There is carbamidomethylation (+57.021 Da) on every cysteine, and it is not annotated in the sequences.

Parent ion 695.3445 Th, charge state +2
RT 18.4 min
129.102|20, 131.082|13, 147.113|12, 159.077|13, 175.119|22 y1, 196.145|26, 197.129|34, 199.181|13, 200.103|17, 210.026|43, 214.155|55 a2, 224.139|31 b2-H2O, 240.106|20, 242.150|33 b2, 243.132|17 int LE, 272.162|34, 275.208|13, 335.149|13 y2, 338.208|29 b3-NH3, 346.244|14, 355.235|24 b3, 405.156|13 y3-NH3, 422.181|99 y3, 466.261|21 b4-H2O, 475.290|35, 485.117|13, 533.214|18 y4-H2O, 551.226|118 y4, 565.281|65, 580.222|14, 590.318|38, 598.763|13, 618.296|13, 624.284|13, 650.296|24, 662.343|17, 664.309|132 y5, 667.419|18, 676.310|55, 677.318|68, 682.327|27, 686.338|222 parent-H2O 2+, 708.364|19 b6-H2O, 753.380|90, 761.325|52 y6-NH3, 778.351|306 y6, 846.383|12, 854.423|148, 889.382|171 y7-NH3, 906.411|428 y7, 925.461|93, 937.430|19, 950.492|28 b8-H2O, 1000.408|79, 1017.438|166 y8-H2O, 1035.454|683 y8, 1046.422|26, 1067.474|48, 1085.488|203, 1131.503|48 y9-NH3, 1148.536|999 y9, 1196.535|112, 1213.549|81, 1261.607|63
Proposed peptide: QLLEQNLESCR - almost certain, 99%
Elemental formula: C56H96N18O21S; Mass error: +1.9 ppm; Share of listed intensity explained: 69%; Measured neutral mass: 1388.674 Da; Residues the ladder does not order: Q1-L2

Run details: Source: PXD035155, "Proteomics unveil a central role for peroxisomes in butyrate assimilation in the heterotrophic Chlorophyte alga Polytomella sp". The origin of the sample is Polytomella sp. SAG 198.80. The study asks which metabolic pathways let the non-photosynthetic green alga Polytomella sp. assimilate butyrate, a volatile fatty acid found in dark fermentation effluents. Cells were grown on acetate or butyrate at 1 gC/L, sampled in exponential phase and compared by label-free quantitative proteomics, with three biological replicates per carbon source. Experimental condition: strain: SAG 198.80; material: cells; medium: HAP medium with acetate (1 gC/L); time: exponential growth phase. Digest: trypsin. The instrument used was Q Exactive HF.